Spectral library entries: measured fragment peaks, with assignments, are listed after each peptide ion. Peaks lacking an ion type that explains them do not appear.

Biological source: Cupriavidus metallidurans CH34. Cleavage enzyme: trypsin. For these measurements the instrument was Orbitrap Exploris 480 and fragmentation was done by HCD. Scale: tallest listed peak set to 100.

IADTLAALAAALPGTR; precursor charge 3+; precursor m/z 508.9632
157.134, 17% a2
175.119, 100% y1
185.128, 26% b2
214.117, 12% internal-AAA
215.625, 18% y4²⁺
217.081, 14% internal-DT
256.165, 16% internal-LAA
413.212, 13% y4-NH3
430.242, 82% y4
585.320, 15% b6
614.363, 32% y6
656.362, 16% b7
685.399, 38% y7
756.425, 32% y8
Match probability: 99%

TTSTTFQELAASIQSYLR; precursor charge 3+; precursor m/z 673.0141
173.128, 25% internal-SI-CO
175.107, 27% a2
175.120, 27% y1
185.092, 17% b2-H2O
185.128, 9% internal-LA
201.123, 10% internal-SI
203.102, 32% b2
258.108, 18% internal-QE
271.176, 10% y2-NH3
272.124, 19% b3-H2O
276.134, 12% internal-FQ
288.202, 10% y2
324.675, 9% y5-H2O²⁺
373.175, 10% b4-H2O
405.177, 10% internal-FQE
451.268, 14% y3
474.217, 15% b5-H2O
538.299, 57% y4
621.286, 9% b6-H2O
648.347, 11% y5-H2O
649.333, 17% y5-NH3
666.356, 100% y5
779.441, 41% y6
866.472, 88% y7
878.385, 14% b8-H2O
896.398, 25% b8
919.494, 9% y8-H2O
937.510, 93% y8
990.537, 9% y9-H2O
1008.546, 88% y9
1121.628, 20% y10
1250.666, 13% y11
Match probability: 99%

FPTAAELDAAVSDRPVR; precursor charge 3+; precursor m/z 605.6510
171.113, 29% internal-AV
175.118, 39% y1
199.108, 22% internal-PT
217.133, 33% a2
245.128, 13% b2
371.240, 15% y3
399.201, 44% b4-H2O
485.776, 63% y9²⁺
527.345, 19% y4
543.290, 20% y10²⁺
599.831, 33% y11²⁺
664.351, 27% y12²⁺
699.868, 64% y13²⁺
712.381, 16% y6-NH3
735.386, 87% y14²⁺
777.393, 15% y15-NH3²⁺
785.912, 100% y15²⁺
811.441, 13% y7-NH3
834.435, 22% y16²⁺
1068.543, 14% b11-H2O
1427.682, 15% b14-NH3
1428.696, 15% b14-NH3 13C
Match probability: 99%

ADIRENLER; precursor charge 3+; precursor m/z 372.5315
158.092, 8% y1-NH3
159.077, 14% a2
175.119, 40% y1
187.071, 9% b2
270.191, 3% internal-IR
286.149, 3% y2-H2O
304.162, 10% y2
400.207, 7% y6-NH3²⁺
408.718, 14% y6²⁺
417.248, 7% y3
456.256, 4% b4
456.750, 14% y7-NH3²⁺
465.261, 100% y7²⁺
513.278, 10% y4-H2O
514.265, 16% y4-NH3
522.775, 50% y8²⁺
531.290, 7% y4
642.322, 4% y5-H2O
643.311, 3% y5-NH3
660.331, 13% y5
699.338, 5% b6
799.410, 9% y6-NH3
Match probability: 99%